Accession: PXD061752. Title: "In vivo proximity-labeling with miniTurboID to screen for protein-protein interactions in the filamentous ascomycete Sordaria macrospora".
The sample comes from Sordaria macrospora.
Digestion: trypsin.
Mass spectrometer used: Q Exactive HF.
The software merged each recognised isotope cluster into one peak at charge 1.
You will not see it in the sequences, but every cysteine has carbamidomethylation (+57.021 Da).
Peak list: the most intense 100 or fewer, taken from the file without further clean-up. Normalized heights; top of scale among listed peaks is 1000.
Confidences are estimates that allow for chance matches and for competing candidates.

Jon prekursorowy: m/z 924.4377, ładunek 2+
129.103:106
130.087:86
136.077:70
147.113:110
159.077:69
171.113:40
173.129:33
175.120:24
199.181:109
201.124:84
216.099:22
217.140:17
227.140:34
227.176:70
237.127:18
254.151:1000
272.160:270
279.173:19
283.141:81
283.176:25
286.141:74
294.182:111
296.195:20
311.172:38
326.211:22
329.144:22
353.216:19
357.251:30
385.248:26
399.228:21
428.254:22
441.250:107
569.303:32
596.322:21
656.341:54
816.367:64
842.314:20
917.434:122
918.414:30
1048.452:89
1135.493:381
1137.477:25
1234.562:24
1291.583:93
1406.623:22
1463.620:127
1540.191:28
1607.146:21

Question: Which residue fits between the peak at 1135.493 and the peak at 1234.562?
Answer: Gap of 99.069 observed, consistent with residue mass 99.068 for valine (V).

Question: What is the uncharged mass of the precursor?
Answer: 1846.861 Da = 2 × (m/z − 1.00728).

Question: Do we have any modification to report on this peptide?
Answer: No, none to report.

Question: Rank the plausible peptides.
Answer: ASLLGDGVSMTCSQFFK (very high, 99%)

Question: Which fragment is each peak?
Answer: 129.103 -> y1-H2O, 130.087 -> y1-NH3, 147.113 -> y1, 159.077 -> b2, 171.113 -> internal-LG, 173.129 -> internal-SL-CO, 199.181 -> internal-LL-CO, 201.124 -> internal-SL, 216.099 -> internal-SQ, 227.176 -> internal-LL, 254.151 -> b3-H2O, 272.160 -> b3, 286.141 -> internal-LGD, 294.182 -> y2, 329.144 -> internal-GDGV, 357.251 -> a4, 385.248 -> b4, 441.250 -> y3, 569.303 -> y4, 656.341 -> y5, 816.367 -> y6, 1048.452 -> y8, 1135.493 -> y9, 1234.562 -> y10, 1291.583 -> y11, 1406.623 -> y12, 1463.620 -> y13

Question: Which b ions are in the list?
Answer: b2, b3 and b4.

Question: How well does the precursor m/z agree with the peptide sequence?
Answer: A theoretical m/z of 924.4370 puts the error at +0.8 ppm.

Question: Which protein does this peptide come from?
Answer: Dihydroneopterin aldolase/epimerase domain-containing protein (SMACR_04808, A0A8S8ZRG6), residues 155 to 171.